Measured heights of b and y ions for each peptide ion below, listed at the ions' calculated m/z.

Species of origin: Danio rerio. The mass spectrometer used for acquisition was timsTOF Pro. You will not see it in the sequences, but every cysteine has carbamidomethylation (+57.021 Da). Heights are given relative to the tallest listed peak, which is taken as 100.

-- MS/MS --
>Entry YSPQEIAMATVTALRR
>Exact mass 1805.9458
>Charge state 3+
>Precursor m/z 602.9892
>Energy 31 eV
idx|MZ|Abundance [%]|label
1|251.103|14|b2
2|331.220|16|y2
3|348.155|21|b3
4|358.232|29|y6²⁺
5|408.756|21|y7²⁺
6|444.275|42|y8²⁺
7|444.304|13|y3
8|509.795|33|y9²⁺
9|515.341|19|y4
10|545.313|33|y10²⁺
11|601.856|39|y11²⁺
12|605.257|24|b5
13|616.389|15|y5
14|666.377|27|y12²⁺
15|715.457|10|y6
16|730.406|100|y13²⁺
17|778.932|22|y14²⁺
18|816.505|6|y7
19|822.448|11|y15²⁺
20|887.542|18|y8
21|1018.583|10|y9
22|1089.620|11|y10

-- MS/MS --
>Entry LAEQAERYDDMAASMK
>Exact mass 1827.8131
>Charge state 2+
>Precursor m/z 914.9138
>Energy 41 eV
idx|MZ|Abundance [%]|label
1|278.153|23|y2
2|314.171|20|b3
3|365.185|88|y3
4|436.222|54|y4
5|442.230|42|b4
6|507.260|11|y5
7|513.267|11|b5
8|638.300|100|y6
9|642.309|24|b6
10|753.327|54|y7
11|798.410|51|b7
12|868.354|37|y8
13|961.474|9|b8
14|1031.417|53|y9
15|1076.501|32|b9
16|1191.528|9|b10
17|1551.674|26|b14

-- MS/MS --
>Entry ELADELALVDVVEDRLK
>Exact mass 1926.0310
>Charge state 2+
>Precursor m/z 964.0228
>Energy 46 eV
idx|MZ|Abundance [%]|label
1|243.134|84|b2
2|416.298|59|y3
3|429.198|26|b4
4|531.325|52|y4
5|558.241|94|b5
6|660.367|14|y5
7|671.325|100|b6
8|742.362|39|b7
9|759.436|30|y6
10|855.446|66|b8
11|858.504|66|y7
12|954.514|11|b9
13|973.531|58|y8
14|1069.541|28|b10
15|1072.600|92|y9
16|1168.610|11|b11
17|1185.684|28|y10
18|1256.721|78|y11
19|1369.805|38|y12
20|1498.848|36|y13
21|1684.912|11|y15

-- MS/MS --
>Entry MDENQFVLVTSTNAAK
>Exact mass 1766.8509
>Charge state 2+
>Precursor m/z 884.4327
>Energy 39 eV
idx|MZ|Abundance [%]|label
1|247.075|20|b2
2|289.187|22|y3
3|376.117|13|b3
4|403.230|11|y4
5|490.160|32|b4
6|504.278|19|y5
7|591.310|27|y6
8|618.219|51|b5
9|692.357|100|y7
10|765.287|22|b6
11|791.426|38|y8
12|864.356|24|b7
13|904.510|62|y9
14|977.440|16|b8
15|1003.578|31|y10
16|1076.508|15|b9
17|1150.647|11|y11
18|1278.705|12|y12

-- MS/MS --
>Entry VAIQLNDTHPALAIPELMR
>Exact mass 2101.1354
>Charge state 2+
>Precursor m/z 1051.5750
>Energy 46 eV
idx|MZ|Abundance [%]|label
1|306.159|15|y2
2|412.255|100|b4
3|525.340|47|b5
4|639.382|75|b6
5|645.339|83|y5
6|754.409|31|b7
7|758.423|63|y6
8|855.457|15|b8
9|992.516|31|b9
10|1110.634|47|y10
11|1247.693|32|y11
12|1344.727|58|b13
13|1348.741|19|y12
14|1577.810|34|y14

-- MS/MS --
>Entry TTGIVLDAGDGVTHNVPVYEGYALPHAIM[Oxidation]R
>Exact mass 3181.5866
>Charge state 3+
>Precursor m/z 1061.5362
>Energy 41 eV
idx|MZ|Abundance [%]|label
1|322.154|49|y2
2|370.697|86|y6²⁺
3|373.208|94|b4
4|427.239|100|y7²⁺
5|435.238|56|y3
6|462.758|48|y8²⁺
7|472.277|31|b5
8|506.276|29|y4
9|544.289|31|y9²⁺
10|572.800|35|y10²⁺
11|585.361|45|b6
12|637.322|29|y11²⁺
13|643.334|33|y5
14|700.388|38|b7
15|718.853|71|y12²⁺
16|740.387|67|y6
17|771.425|26|b8
18|775.894|51|b16²⁺
19|816.914|46|y14²⁺
20|853.471|22|y7
21|924.508|22|y8
22|943.473|12|b10
23|991.999|49|y17²⁺
24|1048.518|52|b21²⁺
25|1099.563|12|b12
26|1120.568|45|y20²⁺
27|1178.081|29|y21²⁺
28|1299.624|26|y24²⁺
29|1337.670|15|b14
30|1356.166|41|y25²⁺
31|1550.781|13|b16

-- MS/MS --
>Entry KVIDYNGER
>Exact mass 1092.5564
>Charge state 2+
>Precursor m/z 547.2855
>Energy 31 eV
idx|MZ|Abundance [%]|label
1|228.171|5|b2
2|304.162|3|y2
3|341.255|7|b3
4|361.183|6|y3
5|456.282|7|b4
6|475.226|9|y4
7|619.345|2|b5
8|638.289|47|y5
9|733.388|2|b6
10|753.316|57|y6
11|790.409|2|b7
12|866.400|100|y7
13|919.452|4|b8
14|965.469|29|y8

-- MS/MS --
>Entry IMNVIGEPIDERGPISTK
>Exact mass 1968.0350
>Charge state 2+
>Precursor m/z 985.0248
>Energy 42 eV
idx|MZ|Abundance [%]|label
1|245.132|93|b2
2|335.193|62|y3
3|359.175|13|b3
4|458.243|46|b4
5|545.329|49|y5
6|571.327|76|b5
7|602.351|16|y6
8|628.349|55|b6
9|757.391|29|b7
10|758.452|28|y7
11|854.444|26|b8
12|887.495|12|y8
13|967.528|78|b9
14|1115.605|35|y10
15|1212.658|100|y11
16|1398.722|43|y13

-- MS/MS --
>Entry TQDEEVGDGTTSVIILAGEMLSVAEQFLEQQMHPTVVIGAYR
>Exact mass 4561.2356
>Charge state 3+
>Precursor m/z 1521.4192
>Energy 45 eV
idx|MZ|Abundance [%]|label
1|230.114|47|b2
2|345.140|25|b3
3|474.183|56|b4
4|603.226|29|b5
5|702.294|100|b6
6|874.342|39|b8
7|1109.060|59|y19²⁺
8|1133.459|25|b11
9|1417.204|25|y25²⁺
10|1432.644|43|b14

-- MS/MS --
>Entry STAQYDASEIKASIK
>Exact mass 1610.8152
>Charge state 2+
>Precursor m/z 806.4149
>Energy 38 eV
idx|MZ|Abundance [%]|label
1|260.124|28|b3
2|347.229|49|y3
3|388.183|100|b4
4|418.266|57|y4
5|546.361|51|y5
6|551.246|56|b5
7|659.445|51|y6
8|666.273|69|b6
9|788.488|52|y7
10|824.342|10|b8
11|875.520|27|y8
12|946.557|25|y9
13|953.385|27|b9
14|1061.584|25|y10
15|1066.469|24|b10
16|1224.647|29|y11
17|1352.706|28|y12

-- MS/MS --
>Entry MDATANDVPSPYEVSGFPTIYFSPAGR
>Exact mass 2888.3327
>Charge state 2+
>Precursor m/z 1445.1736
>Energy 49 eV
idx|MZ|Abundance [%]|label
1|303.178|46|y3
2|318.112|47|b3
3|400.230|84|y4
4|487.262|64|y5
5|490.197|53|b5
6|604.240|100|b6
7|634.331|49|y6
8|719.266|74|b7
9|797.394|28|y7
10|818.335|14|b8
11|910.478|43|y8
12|915.388|59|b9
13|1002.420|27|b10
14|1108.579|28|y10
15|1255.647|27|y11
16|1391.578|15|b13
17|1399.700|30|y13